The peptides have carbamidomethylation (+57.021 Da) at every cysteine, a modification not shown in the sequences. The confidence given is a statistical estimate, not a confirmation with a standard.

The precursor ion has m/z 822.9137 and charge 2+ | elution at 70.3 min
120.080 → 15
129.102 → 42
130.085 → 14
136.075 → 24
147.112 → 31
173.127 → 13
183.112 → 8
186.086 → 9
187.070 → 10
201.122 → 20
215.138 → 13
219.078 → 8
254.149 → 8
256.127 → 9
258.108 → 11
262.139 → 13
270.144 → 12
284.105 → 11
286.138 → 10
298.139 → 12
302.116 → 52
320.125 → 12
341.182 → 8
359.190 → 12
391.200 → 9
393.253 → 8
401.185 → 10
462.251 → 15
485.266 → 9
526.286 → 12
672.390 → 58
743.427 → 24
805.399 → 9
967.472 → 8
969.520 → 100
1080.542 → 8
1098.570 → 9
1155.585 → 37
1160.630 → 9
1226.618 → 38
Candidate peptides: {"MSTVAGEPEAPLTVN[Deamidated]K": "very high"}
Modifications: deamidation on N15; Chemical formula: C70H117N17O26S; Calculated mass: 1643.8076 Da; Error: +3.2 ppm; Share of listed intensity explained: 80%; Cleavages seen: 11 of 15; Stretches of unproven order: M1-S2, P8-E9, P11-L12, T13-V14
Interpreted peaks:
147.112  y1 +K
262.139  y2 +N[Deamidated]
462.251  y4 +TV
672.390  y6 +PL
743.427  y7 +A
969.520  y9 +PE
485.266  y9^2
1098.570  y10 +E
1155.585  y11 +G
1226.618  y12 +A
219.078  b2 +MS
320.125  b3 +T
129.102  y1-H2O
130.085  y1-NH3
1080.542  y10-H2O
302.116  b3-H2O
401.185  b4-H2O
173.127  internal TV-CO
183.112  internal TV-H2O
187.070  internal GE
201.122  internal TV
215.138  internal LT
258.108  internal AGE
298.139  internal PEA
359.190  internal STVA
526.286  internal PLTVN[Deamidated]

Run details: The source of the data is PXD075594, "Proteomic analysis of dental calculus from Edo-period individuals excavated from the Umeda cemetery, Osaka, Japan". The sample: organism: Homo sapiens; material: dental calculus (archaeological). Cleaved with trypsin. MS2 spectra: HCD, acquired on Q Exactive Plus.